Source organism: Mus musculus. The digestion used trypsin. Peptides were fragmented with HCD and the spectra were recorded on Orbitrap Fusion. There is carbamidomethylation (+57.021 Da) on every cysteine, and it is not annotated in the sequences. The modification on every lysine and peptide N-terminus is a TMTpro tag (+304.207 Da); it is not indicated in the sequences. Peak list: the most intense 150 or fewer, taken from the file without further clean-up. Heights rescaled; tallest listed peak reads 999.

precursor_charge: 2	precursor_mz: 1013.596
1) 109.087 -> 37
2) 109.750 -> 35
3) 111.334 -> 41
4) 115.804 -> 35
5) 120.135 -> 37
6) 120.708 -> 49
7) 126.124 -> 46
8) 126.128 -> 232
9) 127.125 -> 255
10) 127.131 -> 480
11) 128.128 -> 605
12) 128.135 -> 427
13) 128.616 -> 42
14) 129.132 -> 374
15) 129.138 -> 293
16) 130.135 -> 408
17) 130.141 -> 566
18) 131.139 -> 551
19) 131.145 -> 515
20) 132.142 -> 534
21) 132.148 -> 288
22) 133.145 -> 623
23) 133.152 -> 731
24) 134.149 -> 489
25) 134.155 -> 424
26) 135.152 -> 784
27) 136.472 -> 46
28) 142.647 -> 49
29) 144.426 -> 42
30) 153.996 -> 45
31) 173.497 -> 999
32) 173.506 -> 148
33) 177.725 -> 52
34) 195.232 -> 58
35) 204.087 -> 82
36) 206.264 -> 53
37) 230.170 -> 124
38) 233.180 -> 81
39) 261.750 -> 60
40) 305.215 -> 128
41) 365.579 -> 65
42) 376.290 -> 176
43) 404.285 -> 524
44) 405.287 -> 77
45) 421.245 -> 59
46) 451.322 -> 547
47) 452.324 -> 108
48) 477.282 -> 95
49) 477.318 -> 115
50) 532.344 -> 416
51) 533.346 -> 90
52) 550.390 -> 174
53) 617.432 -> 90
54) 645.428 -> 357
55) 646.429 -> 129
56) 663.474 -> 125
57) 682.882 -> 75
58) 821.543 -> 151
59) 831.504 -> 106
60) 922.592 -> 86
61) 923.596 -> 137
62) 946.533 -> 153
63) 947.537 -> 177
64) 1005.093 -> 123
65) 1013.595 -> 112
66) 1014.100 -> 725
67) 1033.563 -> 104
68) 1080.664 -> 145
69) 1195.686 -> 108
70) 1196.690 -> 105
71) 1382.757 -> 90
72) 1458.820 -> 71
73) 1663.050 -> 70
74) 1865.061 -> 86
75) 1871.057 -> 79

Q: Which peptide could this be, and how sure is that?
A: VQLWDSATGTLVK
Probability correct: 0.99

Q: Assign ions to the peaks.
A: 126.124 is tag reporter, 126.128 is tag reporter, 127.125 is tag reporter, 127.131 is tag reporter, 128.128 is tag reporter, 128.135 is tag reporter, 129.132 is tag reporter, 129.138 is tag reporter, 130.135 is tag reporter, 130.141 is tag reporter, 131.139 is tag reporter, 131.145 is tag reporter, 132.142 is tag reporter, 132.148 is tag reporter, 133.145 is tag reporter, 133.152 is tag reporter, 134.149 is tag reporter, 134.155 is tag reporter, 135.152 is tag reporter, 305.215 is cleaved tag, 376.290 is a1, 404.285 is b1, 405.287 is b1 iso1, 451.322 is y1, 452.324 is y1 iso1, 532.344 is b2, 533.346 is b2 iso1, 550.390 is y2, 617.432 is a3, 645.428 is b3, 646.429 is b3 iso1, 663.474 is y3, 682.882 is y10-NH3++, 821.543 is y5, 831.504 is b4, 922.592 is y6, 946.533 is b5, 947.537 is b5 iso1, 1005.093 is precursor-NH3++, 1013.595 is precursor++, 1033.563 is b6, 1080.664 is y8, 1195.686 is y9, 1196.690 is y9 iso1

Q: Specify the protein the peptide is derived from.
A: U3 small nucleolar RNA-associated protein 4 homolog (Utp4, Q8R2N2), residues 218 to 230.

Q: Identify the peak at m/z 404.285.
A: Ion: b1. m/z: 404.285. Corresponds to the first residue (V), charge 1+.

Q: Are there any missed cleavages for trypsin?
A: There are none.